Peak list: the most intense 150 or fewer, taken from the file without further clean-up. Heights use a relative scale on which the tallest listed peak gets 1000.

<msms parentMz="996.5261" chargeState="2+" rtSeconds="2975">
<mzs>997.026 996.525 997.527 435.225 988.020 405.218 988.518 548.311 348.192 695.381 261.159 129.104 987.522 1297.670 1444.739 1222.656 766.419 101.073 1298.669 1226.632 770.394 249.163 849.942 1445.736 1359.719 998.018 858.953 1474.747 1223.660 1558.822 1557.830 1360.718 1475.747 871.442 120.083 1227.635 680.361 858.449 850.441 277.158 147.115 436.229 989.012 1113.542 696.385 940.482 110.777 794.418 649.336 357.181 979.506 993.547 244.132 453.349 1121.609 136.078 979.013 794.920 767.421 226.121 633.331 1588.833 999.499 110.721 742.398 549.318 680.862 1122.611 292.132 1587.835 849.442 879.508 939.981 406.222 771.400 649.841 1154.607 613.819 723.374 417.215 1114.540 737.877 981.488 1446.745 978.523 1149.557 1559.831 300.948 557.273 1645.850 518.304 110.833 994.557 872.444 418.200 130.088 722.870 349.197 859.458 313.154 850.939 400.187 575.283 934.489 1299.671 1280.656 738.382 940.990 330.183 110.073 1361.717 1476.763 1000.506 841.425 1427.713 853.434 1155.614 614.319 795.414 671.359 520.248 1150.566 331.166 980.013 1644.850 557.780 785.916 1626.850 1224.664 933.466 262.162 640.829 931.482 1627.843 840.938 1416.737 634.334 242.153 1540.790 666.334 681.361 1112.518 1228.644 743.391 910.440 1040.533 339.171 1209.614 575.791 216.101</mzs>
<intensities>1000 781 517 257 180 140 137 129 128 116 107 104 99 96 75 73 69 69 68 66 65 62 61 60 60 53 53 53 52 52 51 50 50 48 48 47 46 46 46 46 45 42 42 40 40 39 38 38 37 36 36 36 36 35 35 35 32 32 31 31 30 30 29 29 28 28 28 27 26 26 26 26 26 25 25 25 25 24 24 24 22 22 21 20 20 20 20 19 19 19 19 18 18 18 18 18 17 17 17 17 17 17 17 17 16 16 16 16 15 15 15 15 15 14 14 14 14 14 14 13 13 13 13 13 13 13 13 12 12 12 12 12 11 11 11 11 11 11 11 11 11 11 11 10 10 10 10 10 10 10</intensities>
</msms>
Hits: {"LYQLDHTQNLAFLSSNK": 0.99}
Mass error: +13.2 ppm; Intensity explained: 91%; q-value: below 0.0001; Precursor neutral mass: 1991.038 Da
Ion assignments: [(101.073, "imm. Q"), (110.073, "imm. H"), (120.083, "imm. F"), (129.104, "y(1)-18"), (130.088, "y(1)-17"), (136.078, "imm. Y"), (147.115, "y(1)"), (242.153, "internal QL"), (244.132, "y(2)-17"), (249.163, "a(2)"), (261.159, "y(2)"), (262.162, "y(2) iso1"), (277.158, "b(2)"), (292.132, "internal YQ"), (330.183, "y(3)-18"), (331.166, "y(3)-17"), (348.192, "y(3)"), (349.197, "y(3) iso1"), (357.181, "internal QLD"), (405.218, "b(3)"), (406.222, "b(3) iso1"), (417.215, "y(4)-18"), (418.200, "y(4)-17"), (435.225, "y(4)"), (436.229, "y(4) iso1"), (518.304, "b(4)"), (520.248, "internal YQLD"), (548.311, "y(5)"), (549.318, "y(5) iso1"), (557.273, "b(9)^2+"), (557.780, "b(9)^2+ iso1"), (613.819, "b(10)^2+"), (614.319, "b(10)^2+ iso1"), (633.331, "b(5)"), (634.334, "b(5) iso1"), (640.829, "b(11)-17^2+"), (649.336, "b(11)^2+"), (649.841, "b(11)^2+ iso1"), (671.359, "y(12)-18^2+"), (680.361, "y(12)^2+"), (680.862, "y(12)^2+ iso1"), (681.361, "y(12)^2+ iso2"), (695.381, "y(6)"), (696.385, "y(6) iso1"), (722.870, "b(12)^2+"), (723.374, "b(12)^2+ iso1"), (737.877, "y(13)^2+"), (738.382, "y(13)^2+ iso1"), (742.398, "a(6)"), (766.419, "y(7)"), (767.421, "y(7) iso1"), (770.394, "b(6)"), (771.400, "b(6) iso1"), (794.418, "y(14)^2+"), (794.920, "y(14)^2+ iso1"), (849.442, "y(15)-18^2+"), (849.942, "y(15)-17^2+"), (850.441, "y(15)-17^2+ iso1"), (850.939, "y(15)-17^2+ iso2"), (853.434, "b(7)-18"), (858.449, "y(15)^2+"), (858.953, "y(15)^2+ iso1"), (859.458, "y(15)^2+ iso2"), (871.442, "b(7)"), (872.444, "b(7) iso1"), (879.508, "y(8)"), (939.981, "y(16)^2+"), (940.482, "y(16)^2+ iso1"), (940.990, "y(16)^2+ iso2"), (981.488, "b(8)-18"), (987.522, "precursor-18^2+"), (988.020, "precursor-17^2+"), (988.518, "precursor-17^2+ iso1"), (989.012, "precursor-17^2+ iso2"), (993.547, "y(9)"), (994.557, "y(9) iso1"), (996.525, "precursor^2+"), (997.026, "precursor^2+ iso1"), (997.527, "precursor^2+ iso2"), (999.499, "b(8)"), (1000.506, "b(8) iso1"), (1113.542, "b(9)"), (1114.540, "b(9) iso1"), (1121.609, "y(10)"), (1122.611, "y(10) iso1"), (1209.614, "b(10)-17"), (1222.656, "y(11)"), (1223.660, "y(11) iso1"), (1224.664, "y(11) iso2"), (1226.632, "b(10)"), (1227.635, "b(10) iso1"), (1228.644, "b(10) iso2"), (1297.670, "b(11)"), (1298.669, "b(11) iso1"), (1299.671, "b(11) iso2"), (1359.719, "y(12)"), (1360.718, "y(12) iso1"), (1361.717, "y(12) iso2"), (1416.737, "a(12)"), (1427.713, "b(12)-17"), (1444.739, "b(12)"), (1445.736, "b(12) iso1"), (1446.745, "b(12) iso2"), (1474.747, "y(13)"), (1475.747, "y(13) iso1"), (1540.790, "b(13)-17"), (1557.830, "b(13)"), (1558.822, "b(13) iso1"), (1559.831, "b(13) iso2"), (1587.835, "y(14)"), (1588.833, "y(14) iso1"), (1626.850, "b(14)-18"), (1627.843, "b(14)-18 iso1"), (1644.850, "b(14)"), (1645.850, "b(14) iso1")]

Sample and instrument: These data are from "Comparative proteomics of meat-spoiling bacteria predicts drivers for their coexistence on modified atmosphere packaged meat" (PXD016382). Experimental condition: material: bacterial cells; medium: meat simulation medium; time: exponential growth phase. Peptides were generated by digestion with trypsin. The fragmentation method was HCD, and the measurements were made on Q Exactive HF-X.